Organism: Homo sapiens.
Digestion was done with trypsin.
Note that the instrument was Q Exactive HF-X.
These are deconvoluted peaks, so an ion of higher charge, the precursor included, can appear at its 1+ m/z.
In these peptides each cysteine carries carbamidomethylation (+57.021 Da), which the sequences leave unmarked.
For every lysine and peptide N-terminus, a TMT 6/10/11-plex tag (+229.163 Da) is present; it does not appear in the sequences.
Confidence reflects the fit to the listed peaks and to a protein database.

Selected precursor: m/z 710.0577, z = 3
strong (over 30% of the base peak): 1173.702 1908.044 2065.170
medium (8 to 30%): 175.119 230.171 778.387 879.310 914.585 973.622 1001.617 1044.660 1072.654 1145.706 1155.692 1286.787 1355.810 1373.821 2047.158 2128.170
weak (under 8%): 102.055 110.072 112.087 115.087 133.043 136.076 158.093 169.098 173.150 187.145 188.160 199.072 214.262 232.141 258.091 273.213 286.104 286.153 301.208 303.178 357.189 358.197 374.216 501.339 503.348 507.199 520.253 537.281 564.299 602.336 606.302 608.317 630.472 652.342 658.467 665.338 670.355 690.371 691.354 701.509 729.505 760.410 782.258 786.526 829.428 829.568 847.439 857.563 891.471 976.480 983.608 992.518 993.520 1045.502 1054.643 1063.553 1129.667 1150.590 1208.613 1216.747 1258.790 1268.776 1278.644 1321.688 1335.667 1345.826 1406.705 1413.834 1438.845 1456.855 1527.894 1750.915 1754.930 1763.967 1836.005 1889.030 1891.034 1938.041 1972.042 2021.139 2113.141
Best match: AKAGAGSATLSM(ox)AYAGAR (firm)
PTMs: oxidation on M12
Error: +0.0 ppm
Matched intensity: 54%
Bonds covered: 16 of 17
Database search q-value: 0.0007
Species: Homo sapiens
Observed mass: 2127.151 Da
Labelled peaks:
- 112.087: R-NH3 immonium
- 136.076: Y immonium
- 158.093: y_1-NH3
- 175.119: y_1
- 230.171: whole tag
- 273.213: a_1
- 286.153: y_3-NH3
- 301.208: b_1
- 303.178: y_3
- 357.189: y_4-NH3
- 374.216: y_4
- 520.253: y_5-NH3
- 537.281: y_5
- 608.317: y_6
- 630.472: a_2
- 658.467: b_2
- 691.354: y_7-CH4SO
- 701.509: a_3
- 729.505: b_3
- 778.387: y_8-CH4SO
- 786.526: b_4
- 829.568: a_5
- 857.563: b_5
- 891.471: y_9-CH4SO
- 914.585: b_6
- 973.622: a_7
- 983.608: b_7-H2O
- 992.518: y_10-CH4SO
- 1001.617: b_7
- 1044.660: a_8
- 1054.643: b_8-H2O
- 1063.553: y_11-CH4SO
- 1072.654: b_8
- 1145.706: a_9
- 1150.590: y_12-CH4SO
- 1155.692: b_9-H2O
- 1173.702: b_9
- 1258.790: a_10
- 1268.776: b_10-H2O
- 1278.644: y_14-CH4SO
- 1286.787: b_10
- 1335.667: y_15-CH4SO
- 1345.826: a_11
- 1355.810: b_11-H2O
- 1373.821: b_11
- 1406.705: y_16-CH4SO
- 1456.855: b_12-CH4SO
- 1527.894: b_13-CH4SO
- 1763.967: y_17-CH4SO
- 2128.170: precursor